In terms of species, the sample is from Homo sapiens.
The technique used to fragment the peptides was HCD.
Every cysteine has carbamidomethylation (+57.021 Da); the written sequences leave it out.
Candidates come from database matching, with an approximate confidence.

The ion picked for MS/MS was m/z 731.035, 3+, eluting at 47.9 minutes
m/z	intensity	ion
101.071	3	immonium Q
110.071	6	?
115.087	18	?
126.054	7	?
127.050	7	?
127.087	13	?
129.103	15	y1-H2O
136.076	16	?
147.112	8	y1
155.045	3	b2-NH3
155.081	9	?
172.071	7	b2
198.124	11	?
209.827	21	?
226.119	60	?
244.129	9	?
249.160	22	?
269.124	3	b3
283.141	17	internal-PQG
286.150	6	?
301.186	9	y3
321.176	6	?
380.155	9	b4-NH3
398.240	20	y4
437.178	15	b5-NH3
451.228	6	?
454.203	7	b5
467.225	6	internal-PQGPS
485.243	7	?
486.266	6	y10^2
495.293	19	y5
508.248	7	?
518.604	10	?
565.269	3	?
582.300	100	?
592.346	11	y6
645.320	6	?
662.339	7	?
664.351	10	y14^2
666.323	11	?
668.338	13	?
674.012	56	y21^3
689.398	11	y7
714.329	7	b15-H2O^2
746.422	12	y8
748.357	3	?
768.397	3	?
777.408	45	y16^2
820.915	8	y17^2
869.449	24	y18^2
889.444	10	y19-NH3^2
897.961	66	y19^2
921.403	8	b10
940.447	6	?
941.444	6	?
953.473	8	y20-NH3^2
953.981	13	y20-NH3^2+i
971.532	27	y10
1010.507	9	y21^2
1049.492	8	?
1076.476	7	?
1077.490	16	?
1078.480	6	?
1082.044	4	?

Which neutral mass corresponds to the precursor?
A neutral mass of 2190.083 Da follows from (m/z − 1.00728) × 3.

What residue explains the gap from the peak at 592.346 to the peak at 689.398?
A difference of 97.052 is observed; it matches proline (P), residue mass 97.053.

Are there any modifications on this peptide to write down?
Yes. The peptide carries the following: deamidation on Q9.

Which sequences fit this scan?
GNPQGPSPQ[Deamidated]GGNKPQGPPPPPGK
Match confidence: 90%
Other candidates: GNPQGPSPQGGN[Deamidated]KPQGPPPPPGK (10%)
These differ only in where the modification sits.